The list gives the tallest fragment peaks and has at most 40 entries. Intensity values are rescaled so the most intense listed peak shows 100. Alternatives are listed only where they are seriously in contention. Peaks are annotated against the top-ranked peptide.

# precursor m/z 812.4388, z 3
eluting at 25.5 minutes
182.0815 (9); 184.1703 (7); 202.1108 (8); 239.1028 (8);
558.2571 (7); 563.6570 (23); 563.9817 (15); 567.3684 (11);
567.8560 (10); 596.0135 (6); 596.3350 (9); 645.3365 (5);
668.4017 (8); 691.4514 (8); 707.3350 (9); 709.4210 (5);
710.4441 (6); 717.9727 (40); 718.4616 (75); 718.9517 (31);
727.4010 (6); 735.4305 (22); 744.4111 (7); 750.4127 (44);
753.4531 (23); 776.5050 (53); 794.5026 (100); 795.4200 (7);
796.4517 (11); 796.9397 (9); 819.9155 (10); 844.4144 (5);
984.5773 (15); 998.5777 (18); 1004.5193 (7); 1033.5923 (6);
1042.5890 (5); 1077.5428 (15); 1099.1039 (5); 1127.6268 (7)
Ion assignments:
y1: 182.0815
y2: 239.1028
b14²⁺: 796.4517
y9: 844.4144
b18²⁺: 998.5777
b19-NH3²⁺: 1033.5923
b21²⁺: 1099.1039
b22²⁺: 1127.6268
Sequence: LDKKREEAPSLRPAPPPISGGGY (prob. 0.60)

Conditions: Species sampled: Homo sapiens. Healthy donors gave serum before a meal and 3, 5, 7 and 9 h after a meal to follow how microbiota-derived (non-human) peptides in the bloodstream change over time after food intake. Serum peptidomes were searched against a combined human and human-microbiota protein database. Experimental condition: material: blood serum; clinical group: healthy; extract: endogenous peptides (below 10 kDa ultrafiltrate, C18 desalted). Take into account that no protease digestion was applied to these peptides. The mass spectrometer was Q Exactive HF.